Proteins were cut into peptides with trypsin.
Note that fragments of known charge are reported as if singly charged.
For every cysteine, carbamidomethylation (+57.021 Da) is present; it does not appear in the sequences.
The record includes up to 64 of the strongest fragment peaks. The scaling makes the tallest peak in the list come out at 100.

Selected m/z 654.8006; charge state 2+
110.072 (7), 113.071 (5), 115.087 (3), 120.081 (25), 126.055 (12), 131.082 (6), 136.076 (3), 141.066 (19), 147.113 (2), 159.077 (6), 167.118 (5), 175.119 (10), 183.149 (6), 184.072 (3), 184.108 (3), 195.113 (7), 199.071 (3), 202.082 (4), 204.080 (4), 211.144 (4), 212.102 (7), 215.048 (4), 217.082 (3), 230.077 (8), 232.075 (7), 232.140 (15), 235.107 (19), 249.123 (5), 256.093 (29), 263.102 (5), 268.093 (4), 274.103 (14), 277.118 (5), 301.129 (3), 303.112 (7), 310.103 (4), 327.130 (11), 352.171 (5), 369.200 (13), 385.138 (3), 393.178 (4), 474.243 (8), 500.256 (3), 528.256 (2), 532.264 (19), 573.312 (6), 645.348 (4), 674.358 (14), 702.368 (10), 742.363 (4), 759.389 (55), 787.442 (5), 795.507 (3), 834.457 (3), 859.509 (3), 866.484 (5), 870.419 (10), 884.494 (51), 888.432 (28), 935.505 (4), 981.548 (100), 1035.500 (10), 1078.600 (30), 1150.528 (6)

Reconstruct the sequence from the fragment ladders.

A precursor at m/z 654.8006 with charge 2+ means a neutral mass of 1307.587 Da.

The y ladder begins at 19.018 (water plus a proton) and is read from the C-terminus:
y1 175.119: +156.101 = R
y2 232.140: +57.021 = G
y3 369.200: +137.060 = H
y4 532.264: +163.064 = Y
y5 645.348: +113.084 = L/I
y6 702.368: +57.020 = G
y7 759.389: +57.021 = G
y8 888.432: +129.043 = E
y9 1035.500: +147.068 = F
y10 1150.528: +115.028 = D
What remains between the final y ion and the whole peptide (MH+)? 158.07 = a gap that fits A + S, or G + T (order open)

The b ions, taken from the N-terminus, build up from a proton (1.007):
b2 159.077: +158.070 = a gap that fits A + S, or G + T (order open)
b3 274.103: +115.026 = D

Reading, N- to C-terminus: {158.070}DFEGGLYHGR (unresolved stretches are given as masses). Mass does not tell L from I, so L stands for either.

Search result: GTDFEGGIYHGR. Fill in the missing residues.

The gap of 158.070 is GT, calculated 158.069.
Peptide mass: 1307.589 Da (calculated).

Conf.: 99%
Peak assignments: 110.072 is H immonium, 120.081 is F immonium, 131.082 is a2, 136.076 is Y immonium, 141.066 is b2-H2O, 159.077 is b2, 175.119 is y1, 199.071 is TD-H2O internal, 217.082 is TD internal, 232.140 is y2, 235.107 is DF-CO internal, 249.123 is FE-CO internal, 256.093 is b3-H2O, 263.102 is DF internal, 274.103 is b3, 277.118 is FE internal, 301.129 is YH internal, 352.171 is y3-NH3, 369.200 is y3, 532.264 is y4, 645.348 is y5, 702.368 is y6, 742.363 is y7-NH3, 759.389 is y7, 870.419 is y8-H2O, 888.432 is y8, 1035.500 is y9, 1150.528 is y10